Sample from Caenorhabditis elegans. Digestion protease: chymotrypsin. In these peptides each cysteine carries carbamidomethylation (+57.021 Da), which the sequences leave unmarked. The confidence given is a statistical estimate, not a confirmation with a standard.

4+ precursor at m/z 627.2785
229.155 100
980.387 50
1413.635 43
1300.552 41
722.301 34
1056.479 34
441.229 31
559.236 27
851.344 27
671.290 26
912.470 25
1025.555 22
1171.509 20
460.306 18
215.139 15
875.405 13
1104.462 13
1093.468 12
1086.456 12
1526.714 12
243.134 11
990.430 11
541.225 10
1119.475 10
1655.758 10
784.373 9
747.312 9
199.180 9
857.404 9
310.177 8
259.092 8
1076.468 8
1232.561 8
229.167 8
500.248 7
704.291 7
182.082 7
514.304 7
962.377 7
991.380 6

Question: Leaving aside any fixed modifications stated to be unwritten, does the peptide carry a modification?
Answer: No modifications to list.

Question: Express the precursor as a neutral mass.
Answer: Using (m/z − 1.00728) × 4, the mass is 2505.085 Da.

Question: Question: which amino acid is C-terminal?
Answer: Tyrosine (Y).

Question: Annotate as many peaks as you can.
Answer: 182.082 (y1 +Y), 310.177 (y2 +K), 1056.479 (y8), 1171.509 (y9 +D), 1300.552 (y10 +E), 1413.635 (y11 +L), 1526.714 (y12 +I), 1655.758 (y13 +E), 559.236 (b5), 722.301 (b6 +Y), 851.344 (b7 +E), 980.387 (b8 +E), 1093.468 (b9 +I), 541.225 (b5-H2O), 704.291 (b6-H2O), 962.377 (b8-H2O), 215.139 (internal-EI-CO), 243.134 (internal-EI), 259.092 (internal-EE), 500.248 (internal-EDVR)

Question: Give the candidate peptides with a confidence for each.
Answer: KADDEYEEILEDVRDECSKY
Confidence in the match: 0.99